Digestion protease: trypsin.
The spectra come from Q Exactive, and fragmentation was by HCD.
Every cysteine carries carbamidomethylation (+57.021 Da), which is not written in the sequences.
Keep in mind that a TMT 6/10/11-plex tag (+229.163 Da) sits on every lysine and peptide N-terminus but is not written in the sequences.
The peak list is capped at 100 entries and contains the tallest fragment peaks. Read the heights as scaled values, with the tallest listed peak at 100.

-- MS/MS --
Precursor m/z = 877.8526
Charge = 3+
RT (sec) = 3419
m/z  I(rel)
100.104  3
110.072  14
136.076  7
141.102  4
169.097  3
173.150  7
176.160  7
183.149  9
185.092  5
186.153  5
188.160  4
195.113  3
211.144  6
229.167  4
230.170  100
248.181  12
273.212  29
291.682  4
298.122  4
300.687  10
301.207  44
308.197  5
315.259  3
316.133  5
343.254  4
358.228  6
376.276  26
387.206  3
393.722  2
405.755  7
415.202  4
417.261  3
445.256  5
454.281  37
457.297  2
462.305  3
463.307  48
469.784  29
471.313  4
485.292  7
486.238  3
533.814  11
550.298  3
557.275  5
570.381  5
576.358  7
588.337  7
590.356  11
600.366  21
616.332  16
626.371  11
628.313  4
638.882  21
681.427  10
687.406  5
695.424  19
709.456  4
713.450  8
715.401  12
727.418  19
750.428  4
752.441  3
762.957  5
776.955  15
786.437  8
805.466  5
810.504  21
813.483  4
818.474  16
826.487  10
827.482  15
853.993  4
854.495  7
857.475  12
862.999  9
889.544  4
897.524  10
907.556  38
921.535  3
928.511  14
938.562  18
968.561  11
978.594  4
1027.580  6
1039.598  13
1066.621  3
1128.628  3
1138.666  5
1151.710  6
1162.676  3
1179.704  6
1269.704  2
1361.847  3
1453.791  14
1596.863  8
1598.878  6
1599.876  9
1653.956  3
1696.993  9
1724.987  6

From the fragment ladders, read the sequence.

The precursor appears at m/z 877.8526 with charge 3+; its neutral mass is 2630.536 Da.

y ladder as read from the C-terminus, with water plus a proton (19.018) as the base:
y1 376.276: +357.258 = K(+229.16)
y2 463.307: +87.031 = S
y3 600.366: +137.059 = H
y4 713.450: +113.084 = L/I
y5 810.504: +97.054 = P
y6 907.556: +97.052 = P
y7 978.594: +71.038 = A
Gap from the last y ion to MH+: 1652.95 = a stretch that the mass alone does not identify

b-ion ladder, read starting at the N-terminus, from a single proton (1.007):
b1 358.228: +357.221 = Q with the terminal +229.16
b2 471.313: +113.085 = L/I
b3 570.381: +99.068 = V
b? 938.562: +368.181 = a stretch that the mass alone does not identify
b? 1066.621: +128.059 = Q
b? 1179.704: +113.083 = L/I
b? 1653.956: +474.252 = a stretch that the mass alone does not identify
b? 1724.987: +71.031 = A

Partial sequence: QLV[368.181 Da]QL[474.252 Da]APPLHSK. Leu and Ile weigh the same, so both are written L.

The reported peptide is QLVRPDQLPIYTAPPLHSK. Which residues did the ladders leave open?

The gap of 368.181 is RPD, calculated 368.181.
The gap of 474.252 is PIYT, calculated 474.248.
Total: 2630.531 Da calculated, 2630.536 Da from the precursor.

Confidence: very strong
Peaks accounted for: y1 (376.276); y2 (463.307); y3 (600.366); y3^2 (300.687); y4 (713.450); y5 (810.504); y5^2 (405.755); y6 (907.556); y6^2 (454.281); y7 (978.594); b1 (358.228); b2 (471.313); b3 (570.381); b6 (938.562); b6^2 (469.784); b7 (1066.621); b7^2 (533.814); b8 (1179.704); b8^2 (590.356); b9^2 (638.882); b10^2 (695.424); b11^2 (776.955); b12 (1653.956); b12^2 (827.482); b13 (1724.987); b13^2 (862.999); b18^2 (1128.628); y3-H2O^2 (291.682); y6-H2O (889.544); b4-NH3 (709.456); b6-NH3 (921.535); b8-NH3 (1162.676); b12-H2O^2 (818.474); b13-H2O^2 (853.993); a8 (1151.710); a13 (1696.993); int. AP-CO (141.102); int. AP (169.097); int. LP-CO (183.149); int. PP (195.113); int. LP (211.144); int. PPL (308.197); int. PPLH (445.256); imm. H (110.072); imm. Y (136.076); cleaved tag (230.170); b13-H2O^2+i (854.495)